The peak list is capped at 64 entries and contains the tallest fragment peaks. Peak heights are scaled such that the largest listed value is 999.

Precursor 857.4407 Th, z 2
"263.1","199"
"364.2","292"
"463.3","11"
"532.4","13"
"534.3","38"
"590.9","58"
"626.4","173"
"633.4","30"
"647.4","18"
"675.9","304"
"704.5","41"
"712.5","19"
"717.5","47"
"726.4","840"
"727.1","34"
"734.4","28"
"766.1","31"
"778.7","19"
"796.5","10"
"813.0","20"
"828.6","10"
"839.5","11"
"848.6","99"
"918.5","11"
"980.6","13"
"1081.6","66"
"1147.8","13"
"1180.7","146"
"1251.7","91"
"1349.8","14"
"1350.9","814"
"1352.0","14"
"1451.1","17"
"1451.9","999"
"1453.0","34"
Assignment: (tmt)-SGLC(cam)SPSYVAVTPF (prob. 0.99)
Modified residues: a TMT 6/10/11-plex tag on the N-terminus and carbamidomethylation on C4
Molecular formula: C75[13C]4H121N16[15N]O23S
Theoretical neutral mass: 1712.8646 Da
Precursor error: +1.3 ppm
Matched intensity: 64%
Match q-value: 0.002
Protein match: Myc proto-oncogene protein (MYC, P01106)
Residues: 82-95
Specificity: one end was not made by the enzyme
Peak identities: 263.1 [y2], 364.2 [y3], 463.3 [y4], 534.3 [y5], 633.4 [y6], 647.4 [b4], 717.5 [b5-NH3], 734.4 [b5], 848.6 [precursor-H2O^2], 918.5 [b7], 1081.6 [b8], 1180.7 [b9], 1251.7 [b10], 1350.9 [b11], 1352.0 [b11 iso1], 1451.9 [b12], 1453.0 [b12 iso1]

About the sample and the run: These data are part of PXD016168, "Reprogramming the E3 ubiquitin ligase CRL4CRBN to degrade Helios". Organism of origin: Homo sapiens. Sample details: run type: fraction series; strain: Jurkat; material: cells; health: T-cell acute lymphoblastic leukemia cell line; time: 4 hours; tmt channels: vehicle (DMSO) x3, ALV1 1 µM, ALV2 1 µM; fraction: 11. Enzymatic digestion was performed using trypsin. The mass spectrometer used was Orbitrap Fusion Lumos, with CID as the fragmentation method. Fragment tolerance: 0.5 m/z.